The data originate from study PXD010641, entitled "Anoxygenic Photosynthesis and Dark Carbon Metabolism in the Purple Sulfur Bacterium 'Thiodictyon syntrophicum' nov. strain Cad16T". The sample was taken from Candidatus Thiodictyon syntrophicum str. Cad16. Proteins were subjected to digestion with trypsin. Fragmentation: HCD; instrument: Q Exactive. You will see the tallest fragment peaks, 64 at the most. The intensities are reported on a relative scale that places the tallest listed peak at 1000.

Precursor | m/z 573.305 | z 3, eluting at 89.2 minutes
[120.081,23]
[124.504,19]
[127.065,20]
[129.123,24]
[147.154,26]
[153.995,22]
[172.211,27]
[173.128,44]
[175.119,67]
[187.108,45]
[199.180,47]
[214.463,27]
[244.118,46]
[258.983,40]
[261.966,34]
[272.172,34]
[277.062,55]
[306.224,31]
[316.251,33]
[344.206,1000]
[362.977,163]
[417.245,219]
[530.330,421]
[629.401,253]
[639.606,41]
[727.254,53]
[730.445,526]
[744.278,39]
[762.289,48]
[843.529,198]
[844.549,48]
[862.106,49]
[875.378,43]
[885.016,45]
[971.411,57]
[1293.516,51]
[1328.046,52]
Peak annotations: 175.119 y1 +R; 417.245 y3 +LE; 530.330 y4 +L; 629.401 y5 +V; 730.445 y6 +T; 843.529 y7 +I; 762.289 b8; 875.378 b9 +I; 744.278 b8-H2O
Rank 1: TGNTSDEGIITVLLER, 90%
Modifications: none
Calculated monoisotopic mass: 1716.8894 Da
Cleavages seen: 7 of 15
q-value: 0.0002
From protein: Uncharacterized protein (THSYN_18235, A0A2K8UAU0)
Protein positions: 2-17
Protein's organism: Candidatus Thiodictyon
Neutral mass: 1716.893 Da